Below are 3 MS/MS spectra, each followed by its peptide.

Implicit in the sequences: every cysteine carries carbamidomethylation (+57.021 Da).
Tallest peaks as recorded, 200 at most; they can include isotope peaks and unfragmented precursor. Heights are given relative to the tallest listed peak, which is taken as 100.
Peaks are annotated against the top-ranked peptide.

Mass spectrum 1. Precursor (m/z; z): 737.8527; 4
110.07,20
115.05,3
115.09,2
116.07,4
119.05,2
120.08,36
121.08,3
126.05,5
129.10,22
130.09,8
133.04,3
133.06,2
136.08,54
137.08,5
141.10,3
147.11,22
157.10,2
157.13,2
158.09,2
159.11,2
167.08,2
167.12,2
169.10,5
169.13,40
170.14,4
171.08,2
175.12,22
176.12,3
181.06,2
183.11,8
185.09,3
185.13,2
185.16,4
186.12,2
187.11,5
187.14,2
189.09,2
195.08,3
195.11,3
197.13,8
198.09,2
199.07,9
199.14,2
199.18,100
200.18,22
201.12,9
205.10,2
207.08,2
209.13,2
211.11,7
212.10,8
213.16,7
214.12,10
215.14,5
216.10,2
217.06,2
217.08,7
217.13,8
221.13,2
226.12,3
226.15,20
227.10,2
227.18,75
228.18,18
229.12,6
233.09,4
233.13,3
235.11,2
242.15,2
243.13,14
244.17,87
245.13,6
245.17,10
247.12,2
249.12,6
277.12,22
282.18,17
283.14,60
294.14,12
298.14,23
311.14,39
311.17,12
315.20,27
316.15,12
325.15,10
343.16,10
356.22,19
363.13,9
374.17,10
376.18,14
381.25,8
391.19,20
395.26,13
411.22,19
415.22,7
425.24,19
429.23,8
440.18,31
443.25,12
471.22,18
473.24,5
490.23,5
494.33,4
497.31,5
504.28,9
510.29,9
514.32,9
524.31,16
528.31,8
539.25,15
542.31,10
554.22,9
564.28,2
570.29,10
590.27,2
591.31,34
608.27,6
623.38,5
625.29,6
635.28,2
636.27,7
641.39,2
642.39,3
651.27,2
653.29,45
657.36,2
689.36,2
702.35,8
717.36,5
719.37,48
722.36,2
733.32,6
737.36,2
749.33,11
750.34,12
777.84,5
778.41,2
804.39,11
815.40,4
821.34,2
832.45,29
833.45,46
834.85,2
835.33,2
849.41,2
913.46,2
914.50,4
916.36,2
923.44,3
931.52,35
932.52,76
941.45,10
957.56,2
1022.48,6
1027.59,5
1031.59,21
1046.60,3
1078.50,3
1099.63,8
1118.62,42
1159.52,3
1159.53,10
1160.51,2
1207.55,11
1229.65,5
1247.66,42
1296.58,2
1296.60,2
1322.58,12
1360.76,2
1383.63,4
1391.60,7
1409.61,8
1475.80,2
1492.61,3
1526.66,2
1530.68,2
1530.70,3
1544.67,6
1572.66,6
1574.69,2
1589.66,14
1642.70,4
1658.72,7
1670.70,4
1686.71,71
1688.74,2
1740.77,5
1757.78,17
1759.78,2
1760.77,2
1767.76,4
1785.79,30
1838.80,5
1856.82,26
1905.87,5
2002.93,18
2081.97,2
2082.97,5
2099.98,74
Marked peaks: 147.11 y1 +K, 244.17 y2 +P, 315.20 y3 +A, 778.41 y7, 1022.48 y9 +ED, 1159.53 y10 +H, 1296.60 y11 +H, 1383.63 y12 +S, 1530.70 y13 +F, 1905.87 y16 +FEV, 2002.93 y17 +P, 2099.98 y18 +P, 311.14 b2 +YF, 440.18 b3 +E, 539.25 b4 +V, 653.29 b5 +N, 750.34 b6 +P, 849.41 b7 +V, 129.10 y1-H2O, 130.09 y1-NH3, 226.15 y2-H2O, 2081.97 y18-H2O, 2082.97 y18-NH3, 635.28 b5-H2O, 636.27 b5-NH3, 733.32 b6-NH3, 283.14 a2, 625.29 a5, 311.17 VNP internal, 325.15 EVN-H2O internal, 343.16 EVN internal, 374.17 PFE internal, 376.18 FEV internal, 471.22 PPFE internal, 473.24 PFEV internal, 490.23 FEVN internal, 570.29 PPFEV internal, 717.36 PPFEVF internal, 110.07 Imm-H, 120.08 Imm-F, 136.08 Imm-Y, 121.08 Imm-F iso1, 137.08 Imm-Y iso1, 245.17 y2 iso1
Candidate sequences: {"YFEVNPVPPFEVFSHHEDSYNVAPK": 0.99}

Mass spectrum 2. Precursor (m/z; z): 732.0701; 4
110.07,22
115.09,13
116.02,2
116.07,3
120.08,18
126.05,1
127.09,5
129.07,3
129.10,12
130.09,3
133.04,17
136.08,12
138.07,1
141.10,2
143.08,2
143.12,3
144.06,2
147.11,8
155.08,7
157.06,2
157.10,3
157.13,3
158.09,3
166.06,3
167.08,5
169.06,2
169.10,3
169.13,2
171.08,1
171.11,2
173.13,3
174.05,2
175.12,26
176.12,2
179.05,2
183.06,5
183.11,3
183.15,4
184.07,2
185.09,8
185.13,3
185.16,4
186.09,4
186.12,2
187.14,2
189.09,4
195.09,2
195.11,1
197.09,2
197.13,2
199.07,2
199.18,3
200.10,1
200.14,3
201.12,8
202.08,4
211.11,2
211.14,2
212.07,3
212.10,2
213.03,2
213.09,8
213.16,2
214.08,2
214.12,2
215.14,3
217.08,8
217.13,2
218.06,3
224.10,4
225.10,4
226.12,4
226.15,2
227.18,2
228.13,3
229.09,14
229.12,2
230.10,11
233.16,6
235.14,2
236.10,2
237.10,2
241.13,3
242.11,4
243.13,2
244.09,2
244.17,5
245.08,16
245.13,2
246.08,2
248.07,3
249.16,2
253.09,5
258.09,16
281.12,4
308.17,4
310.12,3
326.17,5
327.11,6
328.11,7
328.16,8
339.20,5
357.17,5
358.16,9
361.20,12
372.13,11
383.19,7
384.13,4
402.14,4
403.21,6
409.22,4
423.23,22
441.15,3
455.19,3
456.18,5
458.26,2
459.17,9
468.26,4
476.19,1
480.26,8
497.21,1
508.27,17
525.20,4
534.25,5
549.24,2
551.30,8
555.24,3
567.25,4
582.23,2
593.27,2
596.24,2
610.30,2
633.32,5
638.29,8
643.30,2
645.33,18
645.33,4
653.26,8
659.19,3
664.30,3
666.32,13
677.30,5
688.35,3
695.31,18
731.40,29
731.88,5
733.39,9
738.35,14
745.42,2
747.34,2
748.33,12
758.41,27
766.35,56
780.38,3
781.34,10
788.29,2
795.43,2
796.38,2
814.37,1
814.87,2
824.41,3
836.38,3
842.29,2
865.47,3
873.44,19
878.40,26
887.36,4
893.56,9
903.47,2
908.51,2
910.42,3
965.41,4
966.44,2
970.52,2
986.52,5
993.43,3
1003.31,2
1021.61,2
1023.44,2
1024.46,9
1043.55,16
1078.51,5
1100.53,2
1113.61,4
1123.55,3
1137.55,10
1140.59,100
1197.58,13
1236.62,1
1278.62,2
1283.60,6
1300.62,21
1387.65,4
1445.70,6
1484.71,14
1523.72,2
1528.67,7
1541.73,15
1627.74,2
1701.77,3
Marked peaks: 175.12 y1 +R, 361.20 y2 +W, 508.27 y3 +F, 645.33 y4 +H, 758.41 y5 +L, 873.44 y6 +D, 986.52 y7 +L, 1043.55 y8 +G, 1140.59 y9 +P, 1300.62 y10 +C, 1387.65 y11 +S, 1484.71 y12 +P, 1541.73 y13 +G, 1701.77 y14 +C, 171.11 b2 +LG, 308.17 b3 +H, 212.10 b4^2+ +D, 567.25 b6 +SG, 638.29 b7 +A, 695.31 b8 +G, 766.35 b9 +A, 1023.44 b11 +PC, 158.09 y1-NH3, 1283.60 y10-NH3, 1523.72 y13-H2O, 549.24 b6-H2O, 677.30 b8-H2O, 748.33 b9-H2O, 143.12 a2, 610.30 a7, 738.35 a9, 127.09 GP-CO internal, 129.07 GA internal, 141.10 AP-CO internal, 155.08 GP internal, 157.10 PS-CO internal, 167.08 PS-H2O internal, 169.10 AP internal, 184.07 NS-H2O internal, 185.09 PS internal, 186.09 GAG internal, 195.09 GH internal, 200.10 AGA internal, 201.12 LD-CO internal, 202.08 NS internal, 218.06 CG internal, 224.10 GPS-H2O internal, 226.12 GAP internal, 229.12 LD internal, 230.10 PC-CO internal, 242.11 GPS internal, 248.07 SC internal, 253.09 HD internal, 258.09 PC internal, 310.12 GHD internal, 372.13 PCN internal, 383.19 PGLD internal, 402.14 SCGP internal, 459.17 PCNS internal, 110.07 Imm-H, 120.08 Imm-F, 133.04 Imm-C(cam), 176.12 y1 iso1
Candidate sequences: {"LGHDSGAGAPCNSCGPSCPGLDLHFWR": 0.99}

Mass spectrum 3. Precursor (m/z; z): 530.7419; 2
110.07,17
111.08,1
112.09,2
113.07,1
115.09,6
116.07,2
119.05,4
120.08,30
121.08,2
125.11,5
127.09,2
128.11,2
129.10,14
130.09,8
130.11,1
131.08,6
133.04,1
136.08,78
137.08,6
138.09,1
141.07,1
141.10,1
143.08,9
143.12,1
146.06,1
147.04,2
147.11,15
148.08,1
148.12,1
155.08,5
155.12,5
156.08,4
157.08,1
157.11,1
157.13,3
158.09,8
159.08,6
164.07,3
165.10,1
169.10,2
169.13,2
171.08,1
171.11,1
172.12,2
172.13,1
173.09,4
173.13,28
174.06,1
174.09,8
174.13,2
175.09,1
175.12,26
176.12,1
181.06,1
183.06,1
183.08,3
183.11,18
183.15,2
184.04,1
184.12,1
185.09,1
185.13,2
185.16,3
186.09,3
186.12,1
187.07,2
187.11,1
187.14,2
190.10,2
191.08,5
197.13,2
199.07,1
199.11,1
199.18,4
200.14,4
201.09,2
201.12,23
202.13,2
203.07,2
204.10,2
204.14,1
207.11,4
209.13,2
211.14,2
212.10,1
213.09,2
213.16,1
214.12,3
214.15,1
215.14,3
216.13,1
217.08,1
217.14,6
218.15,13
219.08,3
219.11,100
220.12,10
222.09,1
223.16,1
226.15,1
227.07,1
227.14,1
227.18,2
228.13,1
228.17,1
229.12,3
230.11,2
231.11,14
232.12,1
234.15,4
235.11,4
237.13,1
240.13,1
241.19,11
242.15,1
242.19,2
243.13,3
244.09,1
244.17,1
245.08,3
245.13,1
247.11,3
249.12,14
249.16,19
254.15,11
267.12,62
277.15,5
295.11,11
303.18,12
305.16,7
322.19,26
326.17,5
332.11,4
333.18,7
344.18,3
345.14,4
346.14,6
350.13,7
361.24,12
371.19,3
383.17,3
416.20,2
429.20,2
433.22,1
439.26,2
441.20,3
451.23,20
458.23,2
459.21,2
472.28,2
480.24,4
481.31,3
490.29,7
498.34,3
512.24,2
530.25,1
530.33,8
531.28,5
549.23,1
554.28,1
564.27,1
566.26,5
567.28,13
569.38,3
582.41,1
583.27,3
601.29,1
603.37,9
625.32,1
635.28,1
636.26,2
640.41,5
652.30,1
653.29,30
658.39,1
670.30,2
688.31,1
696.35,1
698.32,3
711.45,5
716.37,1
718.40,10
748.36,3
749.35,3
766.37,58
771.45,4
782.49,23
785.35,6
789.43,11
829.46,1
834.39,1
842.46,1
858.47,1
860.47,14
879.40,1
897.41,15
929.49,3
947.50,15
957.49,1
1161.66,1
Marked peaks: 175.12 y1 +R, 322.19 y2 +F, 451.23 y3 +E, 566.26 y4 +D, 653.29 y5 +S, 766.37 y6 +L, 897.41 y7 +M, 295.11 b2 +YM, 157.11 y1-H2O, 158.09 y1-NH3, 305.16 y2-NH3, 433.22 y3-H2O, 549.23 y4-NH3, 635.28 y5-H2O, 636.26 y5-NH3, 748.36 y6-H2O, 749.35 y6-NH3, 879.40 y7-H2O, 267.12 a2, 332.11 SDE internal, 112.09 Imm-R-NH3, 120.08 Imm-F, 136.08 Imm-Y, 121.08 Imm-F iso1, 137.08 Imm-Y iso1, 176.12 y1 iso1
Candidate sequences: {"YMLSDEFR": 0.99}

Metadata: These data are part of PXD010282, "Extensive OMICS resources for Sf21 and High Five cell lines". Species listed for the study: Spodoptera frugiperda and Trichoplusia ni. For digestion, trypsin was used. These are deconvoluted peaks, so an ion of higher charge, the precursor included, can appear at its 1+ m/z.